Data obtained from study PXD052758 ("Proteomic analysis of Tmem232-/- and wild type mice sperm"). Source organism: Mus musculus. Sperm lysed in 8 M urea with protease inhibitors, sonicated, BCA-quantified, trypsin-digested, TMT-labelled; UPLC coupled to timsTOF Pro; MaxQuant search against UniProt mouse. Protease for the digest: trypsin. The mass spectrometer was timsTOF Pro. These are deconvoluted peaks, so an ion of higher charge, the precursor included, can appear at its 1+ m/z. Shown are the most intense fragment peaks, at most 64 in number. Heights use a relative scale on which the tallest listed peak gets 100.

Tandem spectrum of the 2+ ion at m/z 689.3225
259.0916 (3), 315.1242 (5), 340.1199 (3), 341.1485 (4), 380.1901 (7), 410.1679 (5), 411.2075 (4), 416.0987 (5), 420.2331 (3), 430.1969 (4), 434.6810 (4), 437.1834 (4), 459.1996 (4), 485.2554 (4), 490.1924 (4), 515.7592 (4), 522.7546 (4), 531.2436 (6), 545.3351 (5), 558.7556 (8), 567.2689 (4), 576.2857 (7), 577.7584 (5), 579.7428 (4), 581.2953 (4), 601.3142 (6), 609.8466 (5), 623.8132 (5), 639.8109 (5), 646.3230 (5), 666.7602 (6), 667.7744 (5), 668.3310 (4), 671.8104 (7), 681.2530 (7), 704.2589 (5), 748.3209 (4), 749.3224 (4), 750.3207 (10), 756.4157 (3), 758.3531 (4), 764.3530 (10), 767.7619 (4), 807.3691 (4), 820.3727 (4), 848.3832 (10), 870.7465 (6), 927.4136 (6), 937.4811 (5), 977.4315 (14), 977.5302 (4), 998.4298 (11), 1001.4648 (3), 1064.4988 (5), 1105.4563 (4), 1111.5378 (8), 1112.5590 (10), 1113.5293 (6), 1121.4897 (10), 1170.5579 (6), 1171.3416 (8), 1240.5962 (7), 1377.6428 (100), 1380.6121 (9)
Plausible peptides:
#1 HELAYC(cam)LGQMR (0.90)
Modified residues: carbamidomethylation on C6 | Elemental formula: C58H92N18O17S2 | Monoisotopic mass: 1376.6329 Da | Error: -1.8 ppm | Matched intensity: 30% | Protein match: Deoxyhypusine hydroxylase (Dohh, Q99LN9) | Position in protein: 56-66 | Precursor neutral mass: 1376.630 Da
Marked peaks: 380.1901 [b3], 764.3530 [y6], 927.4136 [y7], 1111.5378 [y9], 1240.5962 [y10], 1377.6428 [precursor]